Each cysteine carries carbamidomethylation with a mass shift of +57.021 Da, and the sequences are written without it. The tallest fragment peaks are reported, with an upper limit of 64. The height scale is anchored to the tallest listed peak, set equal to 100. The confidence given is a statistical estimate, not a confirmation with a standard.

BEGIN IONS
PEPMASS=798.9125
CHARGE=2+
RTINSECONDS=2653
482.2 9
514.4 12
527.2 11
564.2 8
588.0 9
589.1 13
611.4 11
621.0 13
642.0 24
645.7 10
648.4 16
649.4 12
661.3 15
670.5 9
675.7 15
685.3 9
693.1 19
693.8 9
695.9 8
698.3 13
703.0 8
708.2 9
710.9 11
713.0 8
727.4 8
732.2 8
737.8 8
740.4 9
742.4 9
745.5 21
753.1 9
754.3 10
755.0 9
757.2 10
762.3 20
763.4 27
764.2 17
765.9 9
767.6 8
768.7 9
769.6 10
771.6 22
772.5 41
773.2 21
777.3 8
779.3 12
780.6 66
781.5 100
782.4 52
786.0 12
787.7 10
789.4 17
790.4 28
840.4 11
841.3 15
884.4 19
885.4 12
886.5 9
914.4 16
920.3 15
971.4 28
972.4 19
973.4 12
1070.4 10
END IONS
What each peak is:
971.4 → y8
972.4 → y8 M+1
611.4 → y5
527.2 → b5
840.4 → y7 or b8-H2O
1070.4 → y9
482.2 → y4
740.4 → b7-NH3
Best candidate: NLEVAVMTQEHGLR
Confidence: 0.90
Modified residues: none
Formula: C67H113N21O22S
Mass error: +0.9 ppm
Matched intensity: 10%
Cleavages seen: 4 of 13
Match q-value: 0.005
Residues whose order the peaks leave open: N1-A5, M7-Q9, H11-R14

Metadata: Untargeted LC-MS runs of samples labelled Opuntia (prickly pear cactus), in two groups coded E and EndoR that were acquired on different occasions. Cleaved with trypsin. The technique used to fragment the peptides was CID. Fragment masses are of low resolution, good to about 0.5 m/z.